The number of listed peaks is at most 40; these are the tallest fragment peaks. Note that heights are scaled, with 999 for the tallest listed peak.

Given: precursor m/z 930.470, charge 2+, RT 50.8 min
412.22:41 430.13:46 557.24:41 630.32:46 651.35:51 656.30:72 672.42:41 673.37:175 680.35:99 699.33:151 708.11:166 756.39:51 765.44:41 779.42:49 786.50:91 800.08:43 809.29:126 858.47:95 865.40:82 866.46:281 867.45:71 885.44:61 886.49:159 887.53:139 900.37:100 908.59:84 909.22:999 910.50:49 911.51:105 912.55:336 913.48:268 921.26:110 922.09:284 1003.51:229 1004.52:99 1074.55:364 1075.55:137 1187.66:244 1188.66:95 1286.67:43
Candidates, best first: {"[Carbamyl]-TVSDQVIAHSQYLAER": "85%"}
PTMs: carbamylation on the N-terminus
Chemical formula: C79H126N24O28
Monoisotopic mass: 1858.9173 Da
Bonds covered: 10 of 15
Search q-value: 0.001
Neutral mass: 1858.925 Da
What each peak is: y5 (651.35) | y6 (779.42) | y7 (866.46) | y8 (1003.51) | y9 (1074.55) | y10 (1187.66) | y11 (1286.67) | y12++ (708.11) | y13++ (765.44) | y15++ (858.47) | b6 (673.37) | b7 (786.50) | y13-H2O++ (756.39) | y14-H2O++ (800.08) | b5-NH3 (557.24) | b6-NH3 (656.30) | y7 isotope (867.45) | y8 isotope (1004.52) | y9 isotope (1075.55) | y10 isotope (1188.66)

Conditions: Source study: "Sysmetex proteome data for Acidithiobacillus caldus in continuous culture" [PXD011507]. The sample was obtained from Acidithiobacillus caldus. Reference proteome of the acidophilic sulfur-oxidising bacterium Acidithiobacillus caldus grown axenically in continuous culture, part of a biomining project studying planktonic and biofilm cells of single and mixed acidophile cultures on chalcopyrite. Sample conditions: strain: DSM 8584; genome: GCF_000175575.2; setting: axenic continuous culture, 38 °C; medium: Mackintosh basal salt medium with 5 mM potassium tetrathionate, pH 2.0. Cleaved with trypsin. MS2 spectra: CID, acquired on LTQ Orbitrap Elite. Fragments were measured at unit resolution, so match them within 0.5 m/z.